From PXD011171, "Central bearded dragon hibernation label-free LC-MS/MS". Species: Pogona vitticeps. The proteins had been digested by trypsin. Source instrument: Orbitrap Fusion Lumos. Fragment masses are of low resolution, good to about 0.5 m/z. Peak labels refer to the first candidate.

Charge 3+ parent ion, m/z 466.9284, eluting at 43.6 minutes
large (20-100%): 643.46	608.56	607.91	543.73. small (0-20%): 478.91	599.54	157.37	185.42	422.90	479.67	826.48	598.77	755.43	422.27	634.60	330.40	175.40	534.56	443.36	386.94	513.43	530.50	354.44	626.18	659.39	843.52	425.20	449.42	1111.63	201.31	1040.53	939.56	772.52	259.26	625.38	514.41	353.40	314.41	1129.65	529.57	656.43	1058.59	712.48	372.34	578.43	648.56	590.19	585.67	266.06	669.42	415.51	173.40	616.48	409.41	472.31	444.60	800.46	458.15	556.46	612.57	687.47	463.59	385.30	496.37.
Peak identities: 175.40 y1, 185.42 b2, 330.40 y5 2+, 386.94 y6 2+, 443.36 b4, 478.91 y8 2+, 513.43 y4-NH3, 530.50 y4, 543.73 y9 2+, 607.91 y10 2+, 634.60 y11-H2O 2+, 643.46 y11 2+, 659.39 y5, 772.52 y6, 843.52 y7
Candidate peptides:
1) IAEELAIEQARR - 99%
PTMs: none | Theoretical neutral mass: 1397.7627 Da | Intensity explained: 57% | Backbone bonds with an ion: 9 of 11 | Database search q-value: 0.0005 | Taxon: Pogona vitticeps | Measured neutral mass: 1397.763 Da | Order not fixed by the main ion series: Q9-R11